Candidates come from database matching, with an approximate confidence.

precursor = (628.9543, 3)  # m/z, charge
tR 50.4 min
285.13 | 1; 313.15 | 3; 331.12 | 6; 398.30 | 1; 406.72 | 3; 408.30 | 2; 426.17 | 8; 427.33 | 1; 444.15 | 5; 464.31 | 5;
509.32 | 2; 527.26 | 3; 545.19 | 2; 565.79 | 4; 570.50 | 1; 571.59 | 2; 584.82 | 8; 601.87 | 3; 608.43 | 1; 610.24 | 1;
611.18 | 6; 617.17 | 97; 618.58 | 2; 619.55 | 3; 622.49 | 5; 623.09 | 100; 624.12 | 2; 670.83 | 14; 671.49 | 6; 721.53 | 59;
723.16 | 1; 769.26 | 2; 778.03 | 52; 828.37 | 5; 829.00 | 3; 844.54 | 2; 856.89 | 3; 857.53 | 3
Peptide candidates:
#1 DGGTLTSNVIDM[+15.9949]HSMYK: toss-up, 55%
#2 DGGTLTSNVIDMHSM[+15.9949]YK: toss-up, 45%
Too few site-determining ions to place the modification firmly.
Matched peaks, assuming the first: b4-H2O 313.15, b4 331.12, y6++ 406.72, b5-H2O 426.17, b5-H2O M+1 427.33, b5 444.15, y7++ 464.31, b6-H2O 527.26, b6 545.19, y16-H2O+++ 584.82, b12-H2O++ 601.87, precursor-H2O+++ 623.09, y12++ 721.53, y13++ 778.03, y15++ 856.89

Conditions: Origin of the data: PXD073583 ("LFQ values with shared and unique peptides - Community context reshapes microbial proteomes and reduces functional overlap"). Sample details: medium: YCFA medium. enzyme=trypsin. Fragmentation used: CID. The fragment scans are low resolution (about ±0.5 m/z).